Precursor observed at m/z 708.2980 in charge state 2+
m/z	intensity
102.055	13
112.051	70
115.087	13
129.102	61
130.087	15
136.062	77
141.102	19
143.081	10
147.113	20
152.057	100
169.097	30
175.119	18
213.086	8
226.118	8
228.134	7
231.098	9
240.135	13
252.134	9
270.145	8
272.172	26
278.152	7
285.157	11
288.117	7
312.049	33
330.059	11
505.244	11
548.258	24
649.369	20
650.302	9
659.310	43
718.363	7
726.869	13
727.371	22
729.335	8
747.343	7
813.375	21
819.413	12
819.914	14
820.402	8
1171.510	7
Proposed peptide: ESLRPDDS[+79.9663]ASMK
P(correct): 70%
Next best: ESLRPDDSAS[+79.9663]MK (confidence 20%)
The doubt is over which residue is modified.
Protein's organism: Neurospora crassa
Neutral mass: 1414.581 Da
Labelled peaks, assuming the first: {"147.11": "y1", "278.15": "y2", "813.38": "b7", "129.10": "y1-H2O", "130.09": "y1-NH3", "505.24": "y5-H3PO4", "1171.51": "b11-H3PO4", "102.06": "a1", "659.31": "parent-H3PO4 2+"}

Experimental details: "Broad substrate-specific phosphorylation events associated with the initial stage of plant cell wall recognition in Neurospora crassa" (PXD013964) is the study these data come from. Origin (species): Neurospora crassa. Sample details: strain: FGSC 2489; genotype: wild type; medium: Vogel's salts, pre-grown on 2% sucrose; treatment: D-glucose; dose: 2 mM; time: 2 minute; extract: IMAC phosphopeptide enrichment. The digestion used trypsin. Data were collected on Q Exactive.